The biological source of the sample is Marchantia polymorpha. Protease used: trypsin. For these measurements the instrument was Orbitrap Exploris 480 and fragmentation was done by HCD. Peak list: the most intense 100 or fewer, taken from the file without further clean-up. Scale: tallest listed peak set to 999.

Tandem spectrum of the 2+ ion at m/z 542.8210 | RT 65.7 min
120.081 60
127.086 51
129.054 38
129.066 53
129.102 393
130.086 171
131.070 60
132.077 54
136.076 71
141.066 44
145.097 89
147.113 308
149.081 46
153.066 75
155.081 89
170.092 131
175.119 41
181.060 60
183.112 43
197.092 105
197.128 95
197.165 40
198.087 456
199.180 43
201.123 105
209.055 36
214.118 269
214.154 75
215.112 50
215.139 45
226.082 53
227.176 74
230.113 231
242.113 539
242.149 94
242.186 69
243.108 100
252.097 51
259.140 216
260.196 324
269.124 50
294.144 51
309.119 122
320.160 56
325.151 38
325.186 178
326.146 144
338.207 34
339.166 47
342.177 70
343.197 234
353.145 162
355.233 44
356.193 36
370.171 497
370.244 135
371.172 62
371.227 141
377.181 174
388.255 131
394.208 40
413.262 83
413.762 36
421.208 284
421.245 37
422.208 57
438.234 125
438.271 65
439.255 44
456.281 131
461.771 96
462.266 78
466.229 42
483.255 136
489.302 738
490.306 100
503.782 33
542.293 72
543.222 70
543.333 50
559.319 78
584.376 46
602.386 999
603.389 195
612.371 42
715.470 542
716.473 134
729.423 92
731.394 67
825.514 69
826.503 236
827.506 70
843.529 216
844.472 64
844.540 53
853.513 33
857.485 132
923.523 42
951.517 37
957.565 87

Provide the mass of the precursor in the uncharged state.
It is 1083.627 Da, since (m/z − 1.00728) × 2 gives that value.

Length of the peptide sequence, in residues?
9 residues long.

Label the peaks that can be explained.
| m/z | ion |
|---|---|
| 147.113 | y1 +K |
| 260.196 | y2 +L |
| 388.255 | y3 +Q |
| 489.302 | y4 +T |
| 602.386 | y5 +I |
| 715.470 | y6 +I |
| 843.529 | y7 +Q |
| 957.565 | y8 +N |
| 242.113 | b2 +(+26.02)-TN |
| 370.171 | b3 +Q |
| 483.255 | b4 +I |
| 129.102 | y1-H2O |
| 130.086 | y1-NH3 |
| 242.186 | y2-H2O |
| 370.244 | y3-H2O |
| 371.227 | y3-NH3 |
| 584.376 | y5-H2O |
| 825.514 | y7-H2O |
| 826.503 | y7-NH3 |
| 413.262 | y7-H2O^2 |
| 353.145 | b3-NH3 |
| 466.229 | b4-NH3 |
| 214.118 | a2 |
| 342.177 | a3 |
| 197.128 | int IT-H2O |
| 199.180 | int II-CO |
| 214.154 | int QI-CO |
| 215.112 | int NQ-CO |
| 215.139 | int IT |
| 227.176 | int II |
| 230.113 | int TQ |
| 242.149 | int QI |
| 243.108 | int NQ |
| 325.186 | int ITQ-H2O |
| 343.197 | int ITQ |
| 355.233 | int QII |
| 356.193 | int NQI |
| 456.281 | int QIIT |
| 371.172 | b3 isotope |
| 413.762 | y7-H2O^2 isotope |
| 490.306 | y4 isotope |
| 603.389 | y5 isotope |
| 716.473 | y6 isotope |
| 827.506 | y7-NH3 isotope |
| 844.540 | y7 isotope |

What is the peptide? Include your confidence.
(+26.02)-TNQIITQLK
Probability: 0.85